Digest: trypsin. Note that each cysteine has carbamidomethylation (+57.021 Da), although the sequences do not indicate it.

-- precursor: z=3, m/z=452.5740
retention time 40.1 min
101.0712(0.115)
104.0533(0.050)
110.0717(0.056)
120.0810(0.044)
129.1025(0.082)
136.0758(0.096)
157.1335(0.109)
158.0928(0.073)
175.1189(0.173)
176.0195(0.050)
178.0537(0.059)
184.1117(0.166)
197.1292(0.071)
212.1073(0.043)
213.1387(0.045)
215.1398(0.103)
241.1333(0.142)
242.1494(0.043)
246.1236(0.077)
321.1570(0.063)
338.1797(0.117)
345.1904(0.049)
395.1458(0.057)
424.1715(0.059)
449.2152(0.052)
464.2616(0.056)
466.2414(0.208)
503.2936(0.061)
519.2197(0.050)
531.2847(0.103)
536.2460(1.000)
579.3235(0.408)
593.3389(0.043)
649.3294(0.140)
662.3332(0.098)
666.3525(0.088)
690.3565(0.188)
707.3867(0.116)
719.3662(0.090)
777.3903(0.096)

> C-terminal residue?
Arginine [R].

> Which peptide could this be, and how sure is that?
RYTDIQLQYR, 99%

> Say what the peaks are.
immonium Q 101.0712, immonium Y 136.0758, y1-NH3 158.0928, y1 175.1189, internal-IQ 242.1494, y2-NH3 321.1570, y2 338.1797, y3-NH3 449.2152, y3 466.2414, b4-NH3 519.2197, b4 536.2460, y4 579.3235, b5 649.3294, y5-NH3 690.3565, y5 707.3867, b6 777.3903